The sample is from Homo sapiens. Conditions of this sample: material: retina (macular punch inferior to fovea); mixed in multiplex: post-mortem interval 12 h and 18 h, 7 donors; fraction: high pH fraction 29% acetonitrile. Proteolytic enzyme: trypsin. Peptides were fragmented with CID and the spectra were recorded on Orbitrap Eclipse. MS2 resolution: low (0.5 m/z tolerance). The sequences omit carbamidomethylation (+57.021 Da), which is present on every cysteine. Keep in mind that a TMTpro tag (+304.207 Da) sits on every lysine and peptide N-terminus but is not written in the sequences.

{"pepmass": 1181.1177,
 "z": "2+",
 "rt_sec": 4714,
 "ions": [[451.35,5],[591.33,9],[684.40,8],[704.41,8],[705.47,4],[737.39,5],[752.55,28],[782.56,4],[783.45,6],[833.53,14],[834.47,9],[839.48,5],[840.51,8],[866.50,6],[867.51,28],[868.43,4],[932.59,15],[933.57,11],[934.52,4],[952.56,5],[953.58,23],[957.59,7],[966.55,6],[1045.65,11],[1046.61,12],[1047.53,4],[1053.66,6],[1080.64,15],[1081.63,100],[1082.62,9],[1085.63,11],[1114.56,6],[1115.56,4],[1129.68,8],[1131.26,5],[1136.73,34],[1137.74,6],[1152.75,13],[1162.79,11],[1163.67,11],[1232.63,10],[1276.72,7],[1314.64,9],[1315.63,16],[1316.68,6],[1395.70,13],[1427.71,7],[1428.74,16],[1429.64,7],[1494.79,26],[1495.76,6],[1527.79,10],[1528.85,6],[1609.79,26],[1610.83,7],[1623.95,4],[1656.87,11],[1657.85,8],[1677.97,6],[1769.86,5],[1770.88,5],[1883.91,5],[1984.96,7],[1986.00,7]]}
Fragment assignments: 451.35 y1 +K; 752.55 y4 +STL; 867.51 y5 +N(+0.98); 966.55 y6 +V; 1129.68 y7 +Y; 1276.72 y8 +F; 1677.97 y11 +CLQ; 839.48 y11^2+; 684.40 b3 +YTD; 957.59 b5 +CL; 1085.63 b6 +Q; 1232.63 b7 +F; 1395.70 b8 +Y; 1494.79 b9 +V; 1609.79 b10 +N(+0.98); 1769.86 a12; 868.43 y5 M+1; 1495.76 b9 M+1; 1610.83 b10 M+1
First choice: YTDCLQFYVN(+0.98)STLK
Certainty: confident, 99%
Also possible: none found
Molecular formula: C95[13C]14H167N19[15N]4O32S
Error: -0.5 ppm
Bond coverage: 8 of 13
Protein's organism: Homo sapiens